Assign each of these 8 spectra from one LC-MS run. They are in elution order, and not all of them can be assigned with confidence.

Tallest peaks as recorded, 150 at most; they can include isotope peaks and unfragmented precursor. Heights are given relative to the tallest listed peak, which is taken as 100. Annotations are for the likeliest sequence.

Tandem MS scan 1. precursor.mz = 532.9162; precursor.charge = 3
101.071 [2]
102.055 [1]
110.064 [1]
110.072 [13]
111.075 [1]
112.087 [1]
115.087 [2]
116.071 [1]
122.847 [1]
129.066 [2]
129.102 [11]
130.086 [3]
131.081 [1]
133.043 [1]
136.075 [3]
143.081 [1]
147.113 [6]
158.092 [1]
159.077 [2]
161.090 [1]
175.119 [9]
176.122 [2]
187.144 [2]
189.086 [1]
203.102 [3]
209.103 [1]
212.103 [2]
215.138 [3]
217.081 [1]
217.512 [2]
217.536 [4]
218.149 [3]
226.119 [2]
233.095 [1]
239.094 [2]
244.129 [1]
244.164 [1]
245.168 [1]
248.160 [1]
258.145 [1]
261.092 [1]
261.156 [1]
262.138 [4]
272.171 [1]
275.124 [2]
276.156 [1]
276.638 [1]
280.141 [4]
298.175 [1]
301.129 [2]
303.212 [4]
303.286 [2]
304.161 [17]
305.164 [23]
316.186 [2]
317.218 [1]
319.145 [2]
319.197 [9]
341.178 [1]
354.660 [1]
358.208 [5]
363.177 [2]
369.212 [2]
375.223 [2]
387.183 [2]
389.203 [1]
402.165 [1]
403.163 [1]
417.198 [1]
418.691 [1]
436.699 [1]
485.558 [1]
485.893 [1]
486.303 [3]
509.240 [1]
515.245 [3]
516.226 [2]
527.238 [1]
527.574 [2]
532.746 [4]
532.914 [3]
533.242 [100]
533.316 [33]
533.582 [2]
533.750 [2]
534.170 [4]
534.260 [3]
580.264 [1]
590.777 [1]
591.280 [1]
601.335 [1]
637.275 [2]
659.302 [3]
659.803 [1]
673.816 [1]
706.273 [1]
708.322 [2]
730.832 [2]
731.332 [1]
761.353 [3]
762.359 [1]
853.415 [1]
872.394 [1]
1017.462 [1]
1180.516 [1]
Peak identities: 147.113 is y1, 261.156 is y2, 131.081 is y2^2+, 358.208 is y3, 486.303 is y4, 601.335 is y5, 761.353 is y6, 1017.462 is y9, 509.240 is y9^2+, 590.777 is y10^2+, 659.302 is y11^2+, 485.558 is y12^3+, 143.081 is b2, 280.141 is b3, 417.198 is b4, 209.103 is b4^2+, 580.264 is b5, 637.275 is b6, 319.145 is b6^2+, 708.322 is b7, 354.660 is b7^2+, 418.691 is b8^2+, 129.102 is y1-H2O, 130.086 is y1-NH3, 244.129 is y2-NH3, 341.178 is y3-NH3, 872.394 is y7-NH3, 436.699 is y7-NH3^2+, 115.087 is a2, 389.203 is a4, 527.238 is precursor-NH3^3+, 532.914 is precursor^3+, 101.071 is imm. Q, 110.072 is imm. H, 133.043 is imm. C(cam), 136.075 is imm. Y, 111.075 is imm. H isotope, 485.893 is y12^3+ isotope, 527.574 is precursor-NH3^3+ isotope, 591.280 is y10^2+ isotope, 659.803 is y11^2+ isotope, 762.359 is y6 isotope
Call: AAHHYGAQC(+57.02)DKPNK
Confidence: 0.99
Lower-ranked matches: none close
Precursor error: +0.3 ppm

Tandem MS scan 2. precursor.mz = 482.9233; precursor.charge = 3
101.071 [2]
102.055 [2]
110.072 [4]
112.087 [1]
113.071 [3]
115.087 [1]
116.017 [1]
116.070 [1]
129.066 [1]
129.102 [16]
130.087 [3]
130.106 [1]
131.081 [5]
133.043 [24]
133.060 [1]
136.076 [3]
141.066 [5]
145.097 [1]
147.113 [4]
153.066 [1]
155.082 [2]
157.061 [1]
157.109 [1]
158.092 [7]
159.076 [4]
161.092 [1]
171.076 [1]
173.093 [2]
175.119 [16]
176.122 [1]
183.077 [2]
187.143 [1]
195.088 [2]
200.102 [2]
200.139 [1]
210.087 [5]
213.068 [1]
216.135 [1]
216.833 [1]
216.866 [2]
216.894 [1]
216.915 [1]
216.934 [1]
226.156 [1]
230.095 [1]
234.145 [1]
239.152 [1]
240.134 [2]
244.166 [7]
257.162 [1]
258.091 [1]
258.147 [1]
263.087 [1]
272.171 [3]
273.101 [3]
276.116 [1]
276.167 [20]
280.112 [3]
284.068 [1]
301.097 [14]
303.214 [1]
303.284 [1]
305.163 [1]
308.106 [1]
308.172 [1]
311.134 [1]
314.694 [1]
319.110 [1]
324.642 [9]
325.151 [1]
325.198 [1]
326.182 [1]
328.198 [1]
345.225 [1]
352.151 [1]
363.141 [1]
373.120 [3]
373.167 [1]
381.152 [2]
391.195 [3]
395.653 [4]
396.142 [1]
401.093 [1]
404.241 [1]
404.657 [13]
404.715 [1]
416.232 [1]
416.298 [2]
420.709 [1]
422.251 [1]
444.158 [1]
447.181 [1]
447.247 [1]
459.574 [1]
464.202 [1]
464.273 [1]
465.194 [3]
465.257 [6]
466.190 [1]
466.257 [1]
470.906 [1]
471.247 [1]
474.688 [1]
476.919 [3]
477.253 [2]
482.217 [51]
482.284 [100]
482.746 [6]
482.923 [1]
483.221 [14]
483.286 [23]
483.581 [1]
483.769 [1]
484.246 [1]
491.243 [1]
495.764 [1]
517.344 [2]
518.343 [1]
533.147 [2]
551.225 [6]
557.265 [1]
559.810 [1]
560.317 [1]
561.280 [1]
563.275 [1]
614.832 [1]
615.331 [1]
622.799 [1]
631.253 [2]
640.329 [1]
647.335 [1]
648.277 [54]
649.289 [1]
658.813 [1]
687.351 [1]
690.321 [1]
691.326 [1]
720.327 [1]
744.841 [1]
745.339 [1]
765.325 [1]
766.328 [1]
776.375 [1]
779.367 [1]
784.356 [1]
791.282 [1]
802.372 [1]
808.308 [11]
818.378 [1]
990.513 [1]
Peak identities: 175.119 is y1, 303.214 is y2, 416.298 is y3, 517.344 is y4, 990.513 is y8, 495.764 is y8^2+, 559.810 is y9^2+, 416.232 is y10^3+, 157.109 is y1-H2O, 158.092 is y1-NH3, 200.139 is y3-NH3^2+, 314.694 is y5-NH3^2+, 614.832 is y10-H2O^2+, 615.331 is y10-NH3^2+, 183.077 is b2-H2O, 311.134 is b3-H2O, 784.356 is b7-H2O, 102.055 is a1, 173.093 is a2, 476.919 is precursor-H2O^3+, 482.923 is precursor^3+, 101.071 is imm. Q, 112.087 is imm. R-NH3, 176.122 is y1 isotope, 477.253 is precursor-H2O^3+ isotope, 518.343 is y4 isotope, 560.317 is y9^2+ isotope
Call: EAQKTEN(+0.98)QTIKR
Confidence: 0.80
Lower-ranked matches: EAQKTENQ(+0.98)TIKR (confidence 0.05)
Same sequence; the site is what is uncertain.

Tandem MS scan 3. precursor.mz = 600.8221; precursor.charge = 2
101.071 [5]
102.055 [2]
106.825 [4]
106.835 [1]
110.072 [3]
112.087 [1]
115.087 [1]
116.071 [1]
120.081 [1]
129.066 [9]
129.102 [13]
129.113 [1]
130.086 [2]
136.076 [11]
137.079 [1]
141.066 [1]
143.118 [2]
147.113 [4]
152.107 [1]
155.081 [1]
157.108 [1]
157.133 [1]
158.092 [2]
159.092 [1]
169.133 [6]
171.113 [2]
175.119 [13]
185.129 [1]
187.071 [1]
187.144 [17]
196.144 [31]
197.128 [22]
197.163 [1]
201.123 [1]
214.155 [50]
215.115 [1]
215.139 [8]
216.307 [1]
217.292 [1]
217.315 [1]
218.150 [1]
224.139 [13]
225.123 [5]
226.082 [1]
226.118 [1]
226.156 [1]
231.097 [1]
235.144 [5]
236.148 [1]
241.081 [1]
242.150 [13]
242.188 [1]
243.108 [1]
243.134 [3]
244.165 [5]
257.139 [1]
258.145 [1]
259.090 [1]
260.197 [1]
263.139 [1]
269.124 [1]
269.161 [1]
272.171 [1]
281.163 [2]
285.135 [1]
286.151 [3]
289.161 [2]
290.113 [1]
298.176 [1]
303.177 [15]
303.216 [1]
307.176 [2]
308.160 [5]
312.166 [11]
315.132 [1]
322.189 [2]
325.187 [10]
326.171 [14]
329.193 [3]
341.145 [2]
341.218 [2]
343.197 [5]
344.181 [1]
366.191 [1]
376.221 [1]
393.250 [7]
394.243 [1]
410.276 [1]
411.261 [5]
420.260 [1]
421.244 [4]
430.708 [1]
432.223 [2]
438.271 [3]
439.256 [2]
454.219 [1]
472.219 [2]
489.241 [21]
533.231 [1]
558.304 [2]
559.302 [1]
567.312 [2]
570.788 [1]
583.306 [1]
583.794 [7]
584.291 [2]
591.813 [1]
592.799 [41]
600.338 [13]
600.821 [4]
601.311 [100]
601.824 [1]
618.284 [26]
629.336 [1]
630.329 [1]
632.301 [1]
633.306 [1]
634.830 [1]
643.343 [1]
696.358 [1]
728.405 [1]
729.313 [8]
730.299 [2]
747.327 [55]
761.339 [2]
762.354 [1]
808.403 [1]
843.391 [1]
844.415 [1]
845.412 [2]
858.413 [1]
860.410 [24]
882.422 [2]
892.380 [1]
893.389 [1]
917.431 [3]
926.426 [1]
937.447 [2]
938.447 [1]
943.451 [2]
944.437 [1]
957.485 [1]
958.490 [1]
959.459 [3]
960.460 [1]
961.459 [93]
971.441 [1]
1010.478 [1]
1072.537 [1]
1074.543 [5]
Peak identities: no ion series assigned
Call: no peptide assigned

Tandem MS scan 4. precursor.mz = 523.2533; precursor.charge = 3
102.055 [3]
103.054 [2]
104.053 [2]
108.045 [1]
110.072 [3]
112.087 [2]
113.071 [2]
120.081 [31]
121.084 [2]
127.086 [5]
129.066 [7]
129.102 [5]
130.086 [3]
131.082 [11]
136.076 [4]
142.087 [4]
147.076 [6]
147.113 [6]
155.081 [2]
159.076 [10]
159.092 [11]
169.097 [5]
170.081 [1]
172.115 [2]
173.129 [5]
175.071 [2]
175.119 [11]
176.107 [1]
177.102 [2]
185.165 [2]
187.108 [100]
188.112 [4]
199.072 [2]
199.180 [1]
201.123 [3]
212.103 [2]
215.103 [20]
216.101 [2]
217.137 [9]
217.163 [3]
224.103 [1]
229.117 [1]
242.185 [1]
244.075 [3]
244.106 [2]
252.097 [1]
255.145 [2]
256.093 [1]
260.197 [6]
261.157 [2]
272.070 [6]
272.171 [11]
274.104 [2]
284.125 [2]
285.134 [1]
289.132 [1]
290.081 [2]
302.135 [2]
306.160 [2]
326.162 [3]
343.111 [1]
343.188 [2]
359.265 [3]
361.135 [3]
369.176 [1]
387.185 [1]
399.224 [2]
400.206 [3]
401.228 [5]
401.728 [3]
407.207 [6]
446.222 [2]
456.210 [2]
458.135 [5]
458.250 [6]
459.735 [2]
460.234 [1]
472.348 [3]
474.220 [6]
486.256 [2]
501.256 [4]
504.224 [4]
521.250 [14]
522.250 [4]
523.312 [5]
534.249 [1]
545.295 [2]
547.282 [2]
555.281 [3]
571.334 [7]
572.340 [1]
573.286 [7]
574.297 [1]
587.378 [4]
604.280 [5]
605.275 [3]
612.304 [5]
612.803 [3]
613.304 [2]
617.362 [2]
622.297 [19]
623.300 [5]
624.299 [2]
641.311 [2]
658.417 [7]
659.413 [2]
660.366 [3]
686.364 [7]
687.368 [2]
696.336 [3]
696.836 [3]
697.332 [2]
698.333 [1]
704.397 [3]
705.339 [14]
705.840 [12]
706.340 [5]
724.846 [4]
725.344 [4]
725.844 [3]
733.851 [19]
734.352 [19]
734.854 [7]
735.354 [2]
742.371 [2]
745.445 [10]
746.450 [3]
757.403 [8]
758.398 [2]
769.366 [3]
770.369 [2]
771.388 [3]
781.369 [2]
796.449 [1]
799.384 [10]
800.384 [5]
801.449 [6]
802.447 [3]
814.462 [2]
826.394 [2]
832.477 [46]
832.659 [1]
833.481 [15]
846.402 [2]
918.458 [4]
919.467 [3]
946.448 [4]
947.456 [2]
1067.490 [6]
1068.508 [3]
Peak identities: 175.119 is y1, 306.160 is y2, 407.207 is y3, 521.250 is y4, 622.297 is y5, 769.366 is y6, 826.394 is y7, 1067.490 is y10, 534.249 is y10^2+, 612.304 is y11^2+, 705.339 is y12^2+, 733.851 is y13^2+, 159.076 is b2, 501.256 is b4, 799.384 is b8, 946.448 is b9, 289.132 is y2-NH3, 504.224 is y4-NH3, 604.280 is y5-H2O, 605.275 is y5-NH3, 696.336 is y12-H2O^2+, 724.846 is y13-H2O^2+, 781.369 is b8-H2O, 131.082 is a2, 771.388 is a8, 918.458 is a9, 400.206 is int. GWR, 104.053 is imm. M, 112.087 is imm. R-NH3, 120.081 is imm. F, 159.092 is imm. W, 121.084 is imm. F isotope, 522.250 is y4 isotope, 612.803 is y11^2+ isotope, 613.304 is y11^2+ 2nd isotope, 623.300 is y5 isotope, 624.299 is y5 2nd isotope, 696.836 is y12-H2O^2+ isotope, 697.332 is y12-H2O^2+ 2nd isotope, 705.840 is y12^2+ isotope, 706.340 is y12^2+ 2nd isotope, 725.344 is y13-H2O^2+ isotope, 725.844 is y13-H2O^2+ 2nd isotope, 734.352 is y13^2+ isotope, 734.854 is y13^2+ 2nd isotope, 735.354 is y13^2+ 3rd isotope, 770.369 is y6 isotope, 800.384 is b8 isotope, 919.467 is a9 isotope, 947.456 is b9 isotope
Call: TGWRPGSGFTNTMR
Confidence: 0.99
Lower-ranked matches: none close
Precursor error: +1.2 ppm

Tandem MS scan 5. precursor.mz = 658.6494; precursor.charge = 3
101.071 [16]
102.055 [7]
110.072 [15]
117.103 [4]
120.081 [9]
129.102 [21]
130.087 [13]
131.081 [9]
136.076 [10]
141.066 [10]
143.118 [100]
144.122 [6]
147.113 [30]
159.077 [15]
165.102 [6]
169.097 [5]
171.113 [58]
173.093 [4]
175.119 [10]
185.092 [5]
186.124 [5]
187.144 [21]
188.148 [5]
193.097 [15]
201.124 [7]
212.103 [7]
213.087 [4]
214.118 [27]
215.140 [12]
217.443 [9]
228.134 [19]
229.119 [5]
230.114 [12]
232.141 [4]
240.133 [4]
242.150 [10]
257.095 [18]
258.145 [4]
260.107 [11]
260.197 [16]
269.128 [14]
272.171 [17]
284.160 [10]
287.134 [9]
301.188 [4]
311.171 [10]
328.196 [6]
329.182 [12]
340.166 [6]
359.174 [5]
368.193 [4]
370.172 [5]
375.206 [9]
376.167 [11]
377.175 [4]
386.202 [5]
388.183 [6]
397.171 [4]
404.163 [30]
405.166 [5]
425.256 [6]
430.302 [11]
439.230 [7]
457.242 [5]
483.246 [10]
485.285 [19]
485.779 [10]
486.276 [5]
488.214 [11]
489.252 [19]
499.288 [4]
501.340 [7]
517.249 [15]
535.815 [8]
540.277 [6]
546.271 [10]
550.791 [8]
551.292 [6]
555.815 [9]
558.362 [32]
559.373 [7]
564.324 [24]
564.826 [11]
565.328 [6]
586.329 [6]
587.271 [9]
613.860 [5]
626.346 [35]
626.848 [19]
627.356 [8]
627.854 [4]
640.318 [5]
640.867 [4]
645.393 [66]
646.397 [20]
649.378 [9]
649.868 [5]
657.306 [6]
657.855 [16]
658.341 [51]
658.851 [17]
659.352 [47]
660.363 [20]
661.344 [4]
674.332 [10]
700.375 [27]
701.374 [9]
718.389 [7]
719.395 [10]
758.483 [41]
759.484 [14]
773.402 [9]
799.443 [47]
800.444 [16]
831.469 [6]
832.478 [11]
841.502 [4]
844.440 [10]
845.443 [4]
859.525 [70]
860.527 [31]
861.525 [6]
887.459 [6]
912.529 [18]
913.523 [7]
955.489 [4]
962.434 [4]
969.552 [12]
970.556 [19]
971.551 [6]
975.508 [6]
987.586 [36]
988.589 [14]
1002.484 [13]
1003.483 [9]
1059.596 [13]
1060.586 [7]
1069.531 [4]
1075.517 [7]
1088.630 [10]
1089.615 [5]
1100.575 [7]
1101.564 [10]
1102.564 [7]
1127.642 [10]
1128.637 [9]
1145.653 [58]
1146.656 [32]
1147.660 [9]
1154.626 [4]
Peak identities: 147.113 is y1, 375.206 is y3, 489.252 is y4, 546.271 is y5, 674.332 is y6, 773.402 is y7, 844.440 is y8, 260.107 is b2, 359.174 is b3, 488.214 is b4, 129.102 is y1-H2O, 130.087 is y1-NH3, 101.071 is imm. Q, 102.055 is imm. E, 845.443 is y8 isotope
Call: VC(+57.02)VEVPSETEAVQGNPMK
Confidence: 0.90
Lower-ranked matches: none close
Precursor error: +1.5 ppm

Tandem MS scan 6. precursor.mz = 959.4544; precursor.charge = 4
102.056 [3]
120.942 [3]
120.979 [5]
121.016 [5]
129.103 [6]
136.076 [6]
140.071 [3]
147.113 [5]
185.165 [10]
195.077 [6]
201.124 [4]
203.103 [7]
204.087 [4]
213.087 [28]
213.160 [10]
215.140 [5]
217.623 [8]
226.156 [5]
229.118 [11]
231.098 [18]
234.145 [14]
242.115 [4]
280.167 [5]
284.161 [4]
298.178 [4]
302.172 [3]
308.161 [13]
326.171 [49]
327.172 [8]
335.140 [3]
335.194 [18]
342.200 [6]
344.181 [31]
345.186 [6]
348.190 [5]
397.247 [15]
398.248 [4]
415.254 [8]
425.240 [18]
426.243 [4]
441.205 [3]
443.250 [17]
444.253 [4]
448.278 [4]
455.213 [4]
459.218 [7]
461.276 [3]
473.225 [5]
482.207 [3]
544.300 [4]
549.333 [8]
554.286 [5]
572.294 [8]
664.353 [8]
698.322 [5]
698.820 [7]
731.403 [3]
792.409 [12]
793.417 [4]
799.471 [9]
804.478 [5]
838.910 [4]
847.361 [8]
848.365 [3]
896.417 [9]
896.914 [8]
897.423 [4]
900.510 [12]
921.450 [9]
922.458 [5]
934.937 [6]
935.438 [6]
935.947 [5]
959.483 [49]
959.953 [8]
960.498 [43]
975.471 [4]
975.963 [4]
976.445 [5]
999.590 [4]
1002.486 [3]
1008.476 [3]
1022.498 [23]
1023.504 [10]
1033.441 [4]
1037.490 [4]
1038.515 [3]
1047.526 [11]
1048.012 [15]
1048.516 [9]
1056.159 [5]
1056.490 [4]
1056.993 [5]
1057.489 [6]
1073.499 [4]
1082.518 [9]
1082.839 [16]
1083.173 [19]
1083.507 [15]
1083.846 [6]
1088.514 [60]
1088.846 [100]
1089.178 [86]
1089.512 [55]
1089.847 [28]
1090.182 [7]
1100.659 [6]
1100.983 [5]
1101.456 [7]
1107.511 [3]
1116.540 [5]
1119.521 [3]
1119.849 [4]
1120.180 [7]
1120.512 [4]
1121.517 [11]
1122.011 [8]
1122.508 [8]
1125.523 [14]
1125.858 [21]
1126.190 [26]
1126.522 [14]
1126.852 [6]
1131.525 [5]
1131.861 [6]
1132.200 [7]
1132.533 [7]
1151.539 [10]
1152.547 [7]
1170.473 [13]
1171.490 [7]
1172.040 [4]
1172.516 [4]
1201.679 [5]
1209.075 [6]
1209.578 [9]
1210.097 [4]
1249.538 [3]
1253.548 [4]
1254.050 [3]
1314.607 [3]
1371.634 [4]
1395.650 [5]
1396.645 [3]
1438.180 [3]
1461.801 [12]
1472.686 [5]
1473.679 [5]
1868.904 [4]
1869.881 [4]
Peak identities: 147.113 is y1, 234.145 is y2, 335.194 is y3, 448.278 is y4, 549.333 is y5, 664.353 is y6, 792.409 is y7, 921.450 is y8, 1022.498 is y9, 1151.539 is y10, 1314.607 is y11, 1371.634 is y12, 1472.686 is y13, 1868.904 is y17, 934.937 is y17^2+, 1047.526 is y19^2+, 1209.075 is y22^2+, 1438.180 is y26^2+, 1056.159 is y29^3+, 1088.514 is y30^3+, 1131.525 is y31^3+, 231.098 is b2, 344.181 is b3, 443.250 is b4, 572.294 is b5, 129.103 is y1-H2O, 1038.515 is y19-H2O^2+, 1107.511 is y20-NH3^2+, 1172.040 is y21-NH3^2+, 213.087 is b2-H2O, 326.171 is b3-H2O, 425.240 is b4-H2O, 554.286 is b5-H2O, 102.056 is a1, 203.103 is a2, 415.254 is a4, 544.300 is a5, 185.165 is int. LV-CO, 201.124 is int. VE-CO, 213.160 is int. LV, 215.140 is int. TL, 226.156 is int. PK, 229.118 is int. VE, 242.115 is int. PGS, 284.161 is int. ITS-H2O, 302.172 is int. ITS, 342.200 is int. LVE, 136.076 is imm. Y, 327.172 is b3-H2O isotope, 345.186 is b3 isotope, 426.243 is b4-H2O isotope, 444.253 is b4 isotope, 793.417 is y7 isotope, 922.458 is y8 isotope, 935.438 is y17^2+ isotope, 935.947 is y17^2+ 2nd isotope, 1023.504 is y9 isotope, 1056.490 is y29^3+ isotope, 1088.846 is y30^3+ isotope, 1089.178 is y30^3+ 2nd isotope, 1089.512 is y30^3+ 3rd isotope, 1131.861 is y31^3+ isotope, 1132.200 is y31^3+ 2nd isotope, 1132.533 is y31^3+ 3rd isotope, 1152.547 is y10 isotope, 1209.578 is y22^2+ isotope, 1473.679 is y13 isotope
Call: ETLVEPGSFSQQN(+0.98)GEHPKPALDTGYETEQDTITSK
Confidence: 0.90
Lower-ranked matches: none close
Precursor error: +3.4 ppm

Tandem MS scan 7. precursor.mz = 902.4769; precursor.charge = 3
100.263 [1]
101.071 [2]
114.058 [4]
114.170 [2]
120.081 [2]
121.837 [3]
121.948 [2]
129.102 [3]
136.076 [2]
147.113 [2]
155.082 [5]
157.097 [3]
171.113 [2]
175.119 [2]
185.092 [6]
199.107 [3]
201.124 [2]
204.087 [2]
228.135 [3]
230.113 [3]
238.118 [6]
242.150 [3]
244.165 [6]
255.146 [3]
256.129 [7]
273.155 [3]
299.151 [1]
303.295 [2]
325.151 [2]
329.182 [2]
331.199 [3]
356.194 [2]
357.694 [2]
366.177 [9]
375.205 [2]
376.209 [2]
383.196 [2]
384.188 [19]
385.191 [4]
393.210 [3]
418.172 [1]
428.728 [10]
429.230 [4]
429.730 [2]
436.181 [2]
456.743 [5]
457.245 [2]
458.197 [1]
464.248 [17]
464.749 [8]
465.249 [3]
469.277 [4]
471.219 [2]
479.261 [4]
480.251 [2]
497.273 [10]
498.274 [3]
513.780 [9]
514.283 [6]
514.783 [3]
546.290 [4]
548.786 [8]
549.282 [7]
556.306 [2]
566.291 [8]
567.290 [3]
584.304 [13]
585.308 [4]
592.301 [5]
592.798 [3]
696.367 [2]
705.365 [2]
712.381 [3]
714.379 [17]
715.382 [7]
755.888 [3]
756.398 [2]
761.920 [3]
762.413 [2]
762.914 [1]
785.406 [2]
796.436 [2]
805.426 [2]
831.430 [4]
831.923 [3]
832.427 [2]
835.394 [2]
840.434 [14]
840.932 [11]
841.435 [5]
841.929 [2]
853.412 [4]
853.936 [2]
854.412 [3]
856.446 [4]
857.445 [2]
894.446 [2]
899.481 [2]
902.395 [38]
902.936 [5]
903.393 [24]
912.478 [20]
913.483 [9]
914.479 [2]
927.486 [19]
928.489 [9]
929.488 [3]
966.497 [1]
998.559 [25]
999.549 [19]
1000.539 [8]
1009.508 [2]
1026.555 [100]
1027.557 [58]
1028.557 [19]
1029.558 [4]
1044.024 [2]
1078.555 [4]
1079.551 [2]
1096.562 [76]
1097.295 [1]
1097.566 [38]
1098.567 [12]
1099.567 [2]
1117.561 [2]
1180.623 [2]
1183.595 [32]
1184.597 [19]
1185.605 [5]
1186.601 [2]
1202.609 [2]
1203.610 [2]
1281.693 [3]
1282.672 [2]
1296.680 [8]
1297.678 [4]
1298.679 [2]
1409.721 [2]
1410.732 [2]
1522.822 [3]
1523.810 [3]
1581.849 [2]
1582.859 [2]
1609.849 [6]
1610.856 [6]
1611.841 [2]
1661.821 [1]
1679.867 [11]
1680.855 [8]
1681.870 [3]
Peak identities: no ion series assigned
Call: none found

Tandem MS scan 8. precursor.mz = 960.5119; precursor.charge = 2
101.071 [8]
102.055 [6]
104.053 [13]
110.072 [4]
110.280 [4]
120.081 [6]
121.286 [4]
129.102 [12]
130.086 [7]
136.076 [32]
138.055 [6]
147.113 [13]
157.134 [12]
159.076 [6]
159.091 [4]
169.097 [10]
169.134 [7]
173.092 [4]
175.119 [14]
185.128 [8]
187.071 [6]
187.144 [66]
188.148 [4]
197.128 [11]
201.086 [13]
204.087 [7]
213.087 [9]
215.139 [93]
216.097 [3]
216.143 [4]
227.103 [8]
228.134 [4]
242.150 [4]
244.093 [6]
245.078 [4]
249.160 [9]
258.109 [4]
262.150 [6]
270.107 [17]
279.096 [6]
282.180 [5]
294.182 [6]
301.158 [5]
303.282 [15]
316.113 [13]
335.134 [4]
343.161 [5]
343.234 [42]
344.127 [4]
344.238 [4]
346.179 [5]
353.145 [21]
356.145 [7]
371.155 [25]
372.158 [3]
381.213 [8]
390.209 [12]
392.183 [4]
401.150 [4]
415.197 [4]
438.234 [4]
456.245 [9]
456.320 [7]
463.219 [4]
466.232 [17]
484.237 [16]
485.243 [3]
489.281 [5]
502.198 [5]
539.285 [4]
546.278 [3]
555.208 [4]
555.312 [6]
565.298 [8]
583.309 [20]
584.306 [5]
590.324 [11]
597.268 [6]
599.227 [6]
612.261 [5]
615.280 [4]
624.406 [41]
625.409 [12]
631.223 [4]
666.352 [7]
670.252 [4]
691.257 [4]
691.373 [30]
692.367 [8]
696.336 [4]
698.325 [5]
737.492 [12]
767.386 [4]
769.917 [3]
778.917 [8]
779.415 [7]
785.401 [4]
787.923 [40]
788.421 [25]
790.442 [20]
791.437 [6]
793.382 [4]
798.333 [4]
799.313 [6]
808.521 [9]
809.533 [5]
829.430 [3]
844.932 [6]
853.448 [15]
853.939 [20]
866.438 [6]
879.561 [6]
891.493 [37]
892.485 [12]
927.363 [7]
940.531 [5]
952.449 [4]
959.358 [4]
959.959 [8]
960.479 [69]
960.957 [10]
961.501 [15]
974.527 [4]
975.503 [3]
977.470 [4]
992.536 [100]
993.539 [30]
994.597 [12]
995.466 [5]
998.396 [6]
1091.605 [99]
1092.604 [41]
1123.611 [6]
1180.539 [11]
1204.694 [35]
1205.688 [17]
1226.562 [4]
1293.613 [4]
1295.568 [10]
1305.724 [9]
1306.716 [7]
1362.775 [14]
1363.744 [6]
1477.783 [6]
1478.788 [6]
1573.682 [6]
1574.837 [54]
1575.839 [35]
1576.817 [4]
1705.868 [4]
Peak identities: 175.119 is y1, 262.150 is y2, 390.209 is y3, 489.281 is y4, 590.324 is y5, 691.373 is y6, 790.442 is y7, 891.493 is y8, 992.536 is y9, 1091.605 is y10, 1204.694 is y11, 1305.724 is y12, 1477.783 is y14, 1574.837 is y15, 787.923 is y15^2+, 1705.868 is y16, 853.448 is y16^2+, 215.139 is b2, 346.179 is b3, 615.280 is b6, 974.527 is y9-H2O, 975.503 is y9-NH3, 778.917 is y15-H2O^2+, 844.932 is y16-NH3^2+, 197.128 is b2-H2O, 597.268 is b6-H2O, 698.325 is b7-H2O, 187.144 is a2, 159.076 is int. GT, 213.087 is int. PD, 216.097 is int. QS, 228.134 is int. VQ, 270.107 is int. PDG, 344.127 is int. MPD, 371.155 is int. PDGT, 401.150 is int. MPDG, 484.237 is int. PDGTI, 583.309 is int. PDGTIV, 101.071 is imm. Q, 104.053 is imm. M, 188.148 is a2 isotope, 216.143 is b2 isotope, 372.158 is int. PDGT isotope, 485.243 is int. PDGTI isotope, 779.415 is y15-H2O^2+ isotope, 788.421 is y15^2+ isotope, 993.539 is y9 isotope, 1092.604 is y10 isotope, 1205.688 is y11 isotope, 1478.788 is y14 isotope, 1575.839 is y15 isotope
Call: TIMPDGTIVTTVTTVQSR
Confidence: 0.99
Lower-ranked matches: none close
Precursor error: +3.1 ppm

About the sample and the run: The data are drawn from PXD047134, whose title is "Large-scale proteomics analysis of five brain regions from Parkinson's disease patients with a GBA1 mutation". Taxon: Homo sapiens. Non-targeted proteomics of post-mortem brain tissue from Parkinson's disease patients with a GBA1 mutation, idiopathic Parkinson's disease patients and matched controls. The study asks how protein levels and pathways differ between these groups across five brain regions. Sample details: material: brain tissue; clinical group: idiopathic Parkinson's disease. The protease used was trypsin. Acquisition details: instrument Q Exactive HF, fragmentation HCD.